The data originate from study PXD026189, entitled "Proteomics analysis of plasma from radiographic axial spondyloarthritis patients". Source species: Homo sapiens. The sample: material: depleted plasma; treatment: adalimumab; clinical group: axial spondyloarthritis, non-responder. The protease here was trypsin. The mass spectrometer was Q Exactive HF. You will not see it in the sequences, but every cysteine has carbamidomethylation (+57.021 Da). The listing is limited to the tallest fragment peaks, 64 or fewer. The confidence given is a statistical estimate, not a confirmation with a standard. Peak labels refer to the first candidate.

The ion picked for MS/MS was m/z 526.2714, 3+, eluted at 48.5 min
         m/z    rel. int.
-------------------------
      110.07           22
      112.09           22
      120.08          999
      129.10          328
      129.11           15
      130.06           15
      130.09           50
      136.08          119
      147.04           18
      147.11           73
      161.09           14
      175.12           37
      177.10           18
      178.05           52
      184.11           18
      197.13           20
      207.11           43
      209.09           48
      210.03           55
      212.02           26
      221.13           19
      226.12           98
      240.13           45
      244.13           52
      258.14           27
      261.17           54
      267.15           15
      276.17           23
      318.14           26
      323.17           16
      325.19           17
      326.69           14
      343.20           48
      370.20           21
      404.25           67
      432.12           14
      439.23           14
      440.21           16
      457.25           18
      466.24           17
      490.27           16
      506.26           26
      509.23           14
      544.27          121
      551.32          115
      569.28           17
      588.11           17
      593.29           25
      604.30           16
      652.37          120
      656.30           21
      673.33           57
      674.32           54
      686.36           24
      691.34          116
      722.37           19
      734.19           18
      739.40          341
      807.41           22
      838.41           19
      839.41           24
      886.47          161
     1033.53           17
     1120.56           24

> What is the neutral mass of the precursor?
1575.792 Da = 3 × (m/z − 1.00728).

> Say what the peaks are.
120.08: imm. F
739.40: y6
129.10: y1-H2O
886.47: y7
544.27: b5
652.37: y5
691.34: b6
551.32: y4
226.12: b2-H2O
147.11: y1
404.25: y3
673.33: b6-H2O
674.32: b6-NH3
244.13: b2
130.09: y1-NH3
343.20: b3
258.14: y2-H2O
506.26: int(TFKE)
1120.56: y9
276.17: y4^2+
370.20: y6^2+
838.41: b7
722.37: y6-NH3
457.25: b4
325.19: b3-H2O
1033.53: y8
440.21: b4-NH3
326.69: y5^2+
439.23: b4-H2O

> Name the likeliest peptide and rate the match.
DKVNSFFSTFKEK
Certainty: confident, 99%